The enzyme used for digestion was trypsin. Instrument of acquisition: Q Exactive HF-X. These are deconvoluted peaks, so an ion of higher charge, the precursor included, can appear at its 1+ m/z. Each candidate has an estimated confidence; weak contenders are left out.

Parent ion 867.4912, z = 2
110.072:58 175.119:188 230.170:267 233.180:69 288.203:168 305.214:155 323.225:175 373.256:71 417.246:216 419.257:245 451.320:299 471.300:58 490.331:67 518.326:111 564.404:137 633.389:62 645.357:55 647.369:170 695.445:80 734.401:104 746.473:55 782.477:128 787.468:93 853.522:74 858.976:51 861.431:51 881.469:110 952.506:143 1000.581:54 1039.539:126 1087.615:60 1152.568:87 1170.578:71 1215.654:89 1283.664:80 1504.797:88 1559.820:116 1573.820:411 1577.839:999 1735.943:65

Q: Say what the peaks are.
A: 451.32: y1; 564.40: y2; 695.45: y3; 782.48: y4; 853.52: y5; 1000.58: y6; 1087.62: y7; 419.26: b1; 518.33: b2; 647.37: b3; 734.40: b4; 881.47: b5; 952.51: b6; 1039.54: b7; 1170.58: b8; 1283.66: b9; 1152.57: b8-H2O; 490.33: a2; 858.98: p-NH3^2; 305.21: cleaved tag

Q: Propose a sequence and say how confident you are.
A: {"[+304.2071]-NVESFASMLK[+304.2071]": "99%"}

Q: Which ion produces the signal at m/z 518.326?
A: m/z 518.326 is identified as b2, representing the first 2 residues (NV), charge 1+.

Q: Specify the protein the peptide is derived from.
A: 28S ribosomal protein S28, mitochondrial (MRPS28, A0A9F2WJF4), residues 57 to 66.

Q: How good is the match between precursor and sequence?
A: The mass error is 0.0 ppm, as the calculated m/z is 867.4912.